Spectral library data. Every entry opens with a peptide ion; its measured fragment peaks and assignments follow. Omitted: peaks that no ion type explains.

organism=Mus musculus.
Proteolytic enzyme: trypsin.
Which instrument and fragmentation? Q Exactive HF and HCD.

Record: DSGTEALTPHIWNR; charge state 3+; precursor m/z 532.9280
131.081 9 GT-CO internal
141.066 18 GT-H2O internal
157.133 17 AL-CO internal
158.092 8 y1-NH3
159.076 12 GT internal
159.091 11 W immonium
173.092 13 EA-CO internal
175.071 55 a2
175.118 52 y1
185.055 34 b2-H2O
185.128 20 AL internal
187.144 16 LT-CO internal
201.086 20 EA internal
203.065 18 b2
213.086 15 TE-H2O internal
215.139 17 LT internal
231.097 10 TE internal
235.120 32 PH internal
242.076 20 b3-H2O
251.149 8 HI internal
289.160 8 y2
302.133 9 TEA internal
359.154 8 GTEA internal
363.194 38 y5 2+
411.721 38 y6 2+
462.241 8 y7 2+
475.240 39 y3
588.323 47 y4
725.381 19 y5
805.404 10 y6-NH3
822.434 100 y6
923.487 22 y7
Posterior probability: 0.99

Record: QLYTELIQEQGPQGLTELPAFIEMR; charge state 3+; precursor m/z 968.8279
120.081 8 F immonium
136.075 16 Y immonium
155.081 3 GP internal
169.097 7 PA internal
175.118 15 y1
203.102 3 TE-CO internal
213.086 6 TE-H2O internal
214.154 15 a2
226.118 20 PQ internal
231.097 15 TE internal
242.149 17 b2
243.133 3 EL internal
258.107 7 QE internal
283.139 17 QGP internal
306.159 18 y2
316.164 8 PAF internal
326.170 5 TEL-H2O internal
344.182 9 TEL internal
405.213 12 b3
411.196 3 QGPQ internal
432.223 8 y7 2+
435.199 8 y3
489.234 7 b4-NH3
548.288 9 y4
617.290 7 b5-H2O
618.277 10 b5-NH3
635.300 7 b5
695.350 9 y5
730.378 10 b6-H2O
748.383 16 b6
766.388 7 y6
843.456 7 b7-H2O
861.464 6 b7
863.442 100 y7
976.529 23 y8
1105.566 25 y9
1206.614 49 y10
1376.718 20 y12
1658.848 6 y15
Posterior probability: 0.99

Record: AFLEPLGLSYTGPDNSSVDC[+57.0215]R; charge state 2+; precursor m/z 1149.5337
120.081 50 F immonium
136.075 48 Y immonium
175.119 68 y1
183.148 23 PL-CO internal
191.117 19 a2
211.143 20 PL internal
219.111 83 b2
243.134 19 LE internal
268.165 26 PLG internal
332.196 51 b3
335.149 100 y2
837.345 17 y7
1049.423 16 y9
1106.447 61 y10
1207.493 45 y11
1370.555 19 y12
1457.587 45 y13
1837.827 57 y17
Posterior probability: 0.99

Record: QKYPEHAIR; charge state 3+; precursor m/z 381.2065
120.081 25 b2-H2O 2+
136.075 92 Y immonium
158.092 14 y1-NH3
175.118 87 y1
199.107 30 PE-CO internal
209.102 13 HA internal
227.102 19 PE internal
233.127 4 YP-CO internal
239.150 26 b2-H2O
240.133 33 b2-NH3
248.652 44 y4 2+
249.097 12 EH-H2O internal
261.121 4 YP internal
267.107 9 EH internal
271.174 4 y2-NH3
288.202 26 y2
304.171 12 y5-H2O 2+
359.239 100 y3
361.699 40 y6 2+
375.203 9 parent-H2O 3+
402.212 10 b3-H2O
403.194 17 b3-NH3
443.233 4 y7 2+
496.297 79 y4
607.328 11 y5-H2O
625.339 35 y5
629.295 4 b5-NH3
722.396 31 y6
Posterior probability: 0.99